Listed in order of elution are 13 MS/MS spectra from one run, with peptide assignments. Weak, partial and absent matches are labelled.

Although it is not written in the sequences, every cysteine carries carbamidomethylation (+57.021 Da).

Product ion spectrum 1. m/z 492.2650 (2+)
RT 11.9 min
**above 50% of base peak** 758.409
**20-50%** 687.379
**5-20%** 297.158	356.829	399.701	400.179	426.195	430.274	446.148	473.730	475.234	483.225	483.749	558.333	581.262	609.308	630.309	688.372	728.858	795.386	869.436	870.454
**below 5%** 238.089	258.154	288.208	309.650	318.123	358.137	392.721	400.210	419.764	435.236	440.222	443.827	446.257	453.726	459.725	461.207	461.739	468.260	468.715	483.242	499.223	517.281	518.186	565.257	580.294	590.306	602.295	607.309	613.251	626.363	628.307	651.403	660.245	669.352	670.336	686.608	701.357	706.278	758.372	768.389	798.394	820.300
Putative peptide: [Delta:H(2)C(2)]-AQAEQAALR (0.90)
Intensity explained: 47% | Protein's organism: Homo sapiens
Identified fragments:
288.208  y2
430.274  y4
558.333  y5
687.379  y6
758.409  y7
297.158  b3
426.195  b4
669.352  y6-H2O
670.336  y6-NH3
869.436  y8-NH3
483.749  parent-NH3²⁺
400.179  internal AEQA

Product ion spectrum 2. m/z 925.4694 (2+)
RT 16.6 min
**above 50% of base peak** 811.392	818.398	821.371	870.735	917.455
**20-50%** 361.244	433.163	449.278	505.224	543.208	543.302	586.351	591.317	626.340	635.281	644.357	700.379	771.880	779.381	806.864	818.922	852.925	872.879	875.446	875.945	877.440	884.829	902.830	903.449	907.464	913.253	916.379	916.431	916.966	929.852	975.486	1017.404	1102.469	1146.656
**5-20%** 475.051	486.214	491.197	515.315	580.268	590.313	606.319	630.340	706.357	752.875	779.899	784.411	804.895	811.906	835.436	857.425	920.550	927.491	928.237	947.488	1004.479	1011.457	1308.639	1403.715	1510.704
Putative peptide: TLKGE[Methyl]TTTEAVDAATAEK (0.30); else TLK[Methyl]GETTTEAVDAATAEK (0.05)
Identified fragments (first sequence):
590.313  y6
875.446  y9
1004.479  y10
818.398  y16²⁺
543.302  b5
644.357  b6
975.486  b9
857.425  y9-H2O
626.340  b6-H2O
779.381  b16-NH3²⁺
515.315  a5
916.966  parent-NH3²⁺

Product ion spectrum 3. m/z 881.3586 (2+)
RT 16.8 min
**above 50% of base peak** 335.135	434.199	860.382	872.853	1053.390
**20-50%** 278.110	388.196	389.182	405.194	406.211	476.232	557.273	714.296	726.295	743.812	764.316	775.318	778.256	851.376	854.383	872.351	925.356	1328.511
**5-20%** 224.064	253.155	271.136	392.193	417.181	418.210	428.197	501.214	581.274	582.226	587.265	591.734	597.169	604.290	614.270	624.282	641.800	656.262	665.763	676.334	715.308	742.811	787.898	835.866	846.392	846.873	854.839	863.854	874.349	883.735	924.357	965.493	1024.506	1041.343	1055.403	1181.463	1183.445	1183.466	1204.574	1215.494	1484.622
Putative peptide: YNGVFQECCQAE[Methyl]DK (0.50); else YNGVFQECCQAED[Methyl]K (0.40)
Protein's organism: Bos taurus
Identified fragments (first sequence):
405.194  y3
476.232  y4
604.290  y5
764.316  y6
924.357  y7
1053.390  y8
1181.463  y9
1328.511  y10
714.296  y11²⁺
1484.622  y12
742.811  y12²⁺
278.110  b2
335.135  b3
434.199  b4
581.274  b5
587.265  y5-NH3
582.226  y9-H2O²⁺
656.262  y10-NH3²⁺
417.181  b4-NH3
872.351  parent-H2O²⁺
872.853  parent-NH3²⁺

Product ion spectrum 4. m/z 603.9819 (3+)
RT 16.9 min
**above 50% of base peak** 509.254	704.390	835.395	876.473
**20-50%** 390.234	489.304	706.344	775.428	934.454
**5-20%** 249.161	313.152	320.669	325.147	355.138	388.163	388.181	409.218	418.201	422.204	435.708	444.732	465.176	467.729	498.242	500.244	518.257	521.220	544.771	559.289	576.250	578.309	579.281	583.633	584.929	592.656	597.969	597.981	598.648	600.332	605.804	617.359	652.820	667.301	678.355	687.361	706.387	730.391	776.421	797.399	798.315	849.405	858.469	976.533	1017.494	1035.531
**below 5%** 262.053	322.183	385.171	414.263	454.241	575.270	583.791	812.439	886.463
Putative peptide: not identified

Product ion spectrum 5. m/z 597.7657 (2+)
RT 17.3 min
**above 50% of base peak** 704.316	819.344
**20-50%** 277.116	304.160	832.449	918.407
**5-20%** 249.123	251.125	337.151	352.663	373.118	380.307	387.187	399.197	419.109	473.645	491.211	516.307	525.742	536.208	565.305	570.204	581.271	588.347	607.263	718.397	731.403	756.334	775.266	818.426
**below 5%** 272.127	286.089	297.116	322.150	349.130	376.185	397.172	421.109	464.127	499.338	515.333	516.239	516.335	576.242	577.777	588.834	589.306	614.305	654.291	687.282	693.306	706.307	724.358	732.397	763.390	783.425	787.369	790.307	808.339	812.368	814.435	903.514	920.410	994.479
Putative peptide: [Delta:H(2)C(2)]-SYVDPSTDER (0.70)
Identified fragments:
304.160  y2
607.263  y5
704.316  y6
352.663  y6²⁺
819.344  y7
918.407  y8
277.116  b2
376.185  b3
491.211  b4
687.282  y6-NH3
249.123  a2

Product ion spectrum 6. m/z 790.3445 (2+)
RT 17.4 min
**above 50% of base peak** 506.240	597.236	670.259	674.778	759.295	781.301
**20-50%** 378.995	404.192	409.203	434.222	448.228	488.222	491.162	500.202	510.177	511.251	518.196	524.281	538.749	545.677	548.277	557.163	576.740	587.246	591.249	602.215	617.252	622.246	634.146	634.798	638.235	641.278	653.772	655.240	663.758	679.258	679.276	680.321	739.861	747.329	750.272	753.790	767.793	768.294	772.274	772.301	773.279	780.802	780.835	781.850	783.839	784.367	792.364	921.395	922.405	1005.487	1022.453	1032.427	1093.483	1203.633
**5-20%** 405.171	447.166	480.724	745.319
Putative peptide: ELEDATETAD[Methyl]AMNR (0.25); else ELEDATETADAMNR[Methyl] (0.10)
Identified fragments (first sequence):
792.364  y7
921.395  y8
1022.453  y9
1093.483  y10
641.278  b6-H2O
781.850  parent-NH3²⁺

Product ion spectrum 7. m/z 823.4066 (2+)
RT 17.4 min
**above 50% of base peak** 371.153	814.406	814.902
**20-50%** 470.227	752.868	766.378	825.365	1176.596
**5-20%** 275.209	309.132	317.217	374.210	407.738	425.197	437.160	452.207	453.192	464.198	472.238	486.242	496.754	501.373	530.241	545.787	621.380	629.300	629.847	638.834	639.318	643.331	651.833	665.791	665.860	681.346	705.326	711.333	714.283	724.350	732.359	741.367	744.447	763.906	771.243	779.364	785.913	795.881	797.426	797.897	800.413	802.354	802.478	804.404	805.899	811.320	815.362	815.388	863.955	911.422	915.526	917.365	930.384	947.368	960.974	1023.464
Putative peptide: [Acetyl]-VNDVCTNGQDLIKK (0.90)
Intensity explained: 41% | Protein's organism: Homo sapiens
Identified fragments:
275.209  y2
501.373  y4
744.447  y6
915.526  y8
1176.596  y10
752.868  y13²⁺
371.153  b3
470.227  b4
452.207  b4-H2O
453.192  b4-NH3
714.283  b6-NH3
741.367  b13-H2O²⁺
814.406  parent-H2O²⁺
814.902  parent-NH3²⁺

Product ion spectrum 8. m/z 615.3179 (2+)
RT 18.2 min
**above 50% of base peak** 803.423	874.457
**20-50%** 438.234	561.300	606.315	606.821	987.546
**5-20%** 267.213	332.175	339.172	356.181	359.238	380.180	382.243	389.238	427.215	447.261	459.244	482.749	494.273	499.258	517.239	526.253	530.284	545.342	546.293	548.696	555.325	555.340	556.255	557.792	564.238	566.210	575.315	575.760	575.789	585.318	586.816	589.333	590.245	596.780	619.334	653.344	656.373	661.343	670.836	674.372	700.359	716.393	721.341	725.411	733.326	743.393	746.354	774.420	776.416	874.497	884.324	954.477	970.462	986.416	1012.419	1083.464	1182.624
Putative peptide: [Acetyl]-EAIAELEREK (0.90)
Intensity explained: 41% | Protein's organism: Homo sapiens
Identified fragments:
561.300  y4
674.372  y5
803.423  y6
874.457  y7
987.546  y8
494.273  y8²⁺
356.181  b3
427.215  b4
556.255  b5
954.477  b8
656.373  y5-H2O
606.315  parent-H2O²⁺
606.821  parent-NH3²⁺

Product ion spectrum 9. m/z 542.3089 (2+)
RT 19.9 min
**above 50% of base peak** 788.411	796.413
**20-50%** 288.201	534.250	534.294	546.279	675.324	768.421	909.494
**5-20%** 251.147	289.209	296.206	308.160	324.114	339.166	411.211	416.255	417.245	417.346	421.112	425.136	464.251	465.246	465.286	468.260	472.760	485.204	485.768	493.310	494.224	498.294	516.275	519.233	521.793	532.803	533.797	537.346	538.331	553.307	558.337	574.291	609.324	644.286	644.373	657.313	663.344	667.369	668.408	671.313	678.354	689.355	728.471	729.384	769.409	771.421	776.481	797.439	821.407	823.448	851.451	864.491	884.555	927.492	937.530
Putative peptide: [Delta:H(2)C(2)]-LRIEEEIR (0.85)
Intensity explained: 44% | Protein's organism: Homo sapiens
Identified fragments:
288.201  y2
417.245  y3
546.279  y4
675.324  y5
788.411  y6
472.760  y7²⁺
296.206  b2
538.331  b4
667.369  b5
796.413  b6
909.494  b7
657.313  y5-H2O
927.492  y7-NH3
464.251  y7-NH3²⁺
768.421  a6
533.797  parent-NH3²⁺

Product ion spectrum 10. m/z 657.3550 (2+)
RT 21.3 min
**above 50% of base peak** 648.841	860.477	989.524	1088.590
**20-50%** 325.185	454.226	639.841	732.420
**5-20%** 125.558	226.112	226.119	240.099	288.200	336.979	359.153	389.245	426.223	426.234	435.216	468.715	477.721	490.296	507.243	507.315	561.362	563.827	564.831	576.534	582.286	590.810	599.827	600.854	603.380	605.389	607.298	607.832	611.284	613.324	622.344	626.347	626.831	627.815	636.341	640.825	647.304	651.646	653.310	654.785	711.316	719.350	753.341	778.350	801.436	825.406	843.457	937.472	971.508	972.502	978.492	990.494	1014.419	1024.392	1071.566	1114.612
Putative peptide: [Delta:H(2)C(2)]-AQVEQELTTLR (0.90)
Intensity explained: 61% | Protein's organism: Homo sapiens
Identified fragments:
288.200  y2
389.245  y3
490.296  y4
603.380  y5
732.420  y6
860.477  y7
989.524  y8
1088.590  y9
226.119  b2
325.185  b3
454.226  b4
582.286  b5
843.457  y7-NH3
971.508  y8-H2O
972.502  y8-NH3
1071.566  y9-NH3
599.827  y10-H2O²⁺
426.234  a4
648.841  parent-NH3²⁺

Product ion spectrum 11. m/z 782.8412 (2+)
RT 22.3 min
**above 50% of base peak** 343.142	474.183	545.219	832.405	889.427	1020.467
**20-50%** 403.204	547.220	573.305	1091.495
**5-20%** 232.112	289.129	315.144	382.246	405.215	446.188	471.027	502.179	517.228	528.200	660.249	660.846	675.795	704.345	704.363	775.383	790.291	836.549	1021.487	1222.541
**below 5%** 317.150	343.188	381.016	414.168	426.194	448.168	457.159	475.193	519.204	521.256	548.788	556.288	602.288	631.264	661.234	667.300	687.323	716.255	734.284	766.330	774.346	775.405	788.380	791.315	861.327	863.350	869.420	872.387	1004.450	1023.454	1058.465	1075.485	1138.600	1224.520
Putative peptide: [Delta:H(2)C(2)]-MGQMAMGGAMGINNR (0.90)
Intensity explained: 75% | Protein's organism: Homo sapiens
Identified fragments:
403.204  y3
573.305  y5
704.345  y6
775.383  y7
832.405  y8
889.427  y9
1020.467  y10
1091.495  y11
1222.541  y12
675.795  y13²⁺
343.142  b3
474.183  b4
545.219  b5
790.291  b8
861.327  b9
556.288  y5-NH3
687.323  y6-NH3
872.387  y9-NH3
667.300  y13-NH3²⁺
457.159  b4-NH3
528.200  b5-NH3
716.255  b7-NH3
315.144  a3
446.188  a4

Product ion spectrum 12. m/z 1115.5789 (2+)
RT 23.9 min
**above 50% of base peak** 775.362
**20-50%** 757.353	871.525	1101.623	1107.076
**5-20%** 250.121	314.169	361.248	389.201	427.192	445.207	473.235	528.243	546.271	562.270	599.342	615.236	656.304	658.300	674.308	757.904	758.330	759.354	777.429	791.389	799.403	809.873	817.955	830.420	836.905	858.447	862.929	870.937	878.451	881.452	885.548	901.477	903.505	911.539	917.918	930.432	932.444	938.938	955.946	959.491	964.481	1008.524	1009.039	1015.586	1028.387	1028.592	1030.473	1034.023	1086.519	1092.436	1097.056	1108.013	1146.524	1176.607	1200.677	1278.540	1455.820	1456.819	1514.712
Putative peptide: DVVMTQTPASVSE[Methyl]PVGGTVTIK (0.40)
Identified fragments:
361.248  y3
871.525  y9
1101.623  y11
1200.677  y12
1455.820  y15
1008.524  y20²⁺
314.169  b3
445.207  b4
674.308  b6
775.362  b7
1030.473  b10
427.192  b4-H2O
528.243  b5-H2O
656.304  b6-H2O
757.353  b7-H2O
758.330  b7-NH3
1107.076  parent-NH3²⁺
1456.819  y15 13C

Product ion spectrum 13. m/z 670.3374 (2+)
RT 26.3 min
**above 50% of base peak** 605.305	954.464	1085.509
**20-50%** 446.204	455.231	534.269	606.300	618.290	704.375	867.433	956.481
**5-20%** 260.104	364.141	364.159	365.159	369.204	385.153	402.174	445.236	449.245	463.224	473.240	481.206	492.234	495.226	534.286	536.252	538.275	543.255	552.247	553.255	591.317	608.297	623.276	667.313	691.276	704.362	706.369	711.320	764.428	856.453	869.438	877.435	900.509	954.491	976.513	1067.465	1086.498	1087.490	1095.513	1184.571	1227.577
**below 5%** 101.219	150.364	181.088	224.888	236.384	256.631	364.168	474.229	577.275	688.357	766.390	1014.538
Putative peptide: [Acetyl]-LVMSYVAAVCGK (0.90)
Intensity explained: 53%
Identified fragments:
364.168  y3
463.224  y4
534.269  y5
605.305  y6
704.375  y7
867.433  y8
954.464  y9
1085.509  y10
543.255  y10²⁺
1184.571  y11
473.240  b4
877.435  b8
976.513  b9
446.204  y4-NH3
455.231  b4-H2O
618.290  b5-H2O
260.104  internal VC
481.206  internal VMSY

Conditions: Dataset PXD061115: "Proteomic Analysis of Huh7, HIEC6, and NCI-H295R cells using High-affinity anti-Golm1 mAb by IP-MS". The sample under study is from Homo sapiens. Proteolytic enzyme: trypsin. MS used: Bruker Daltonics timsTOF series.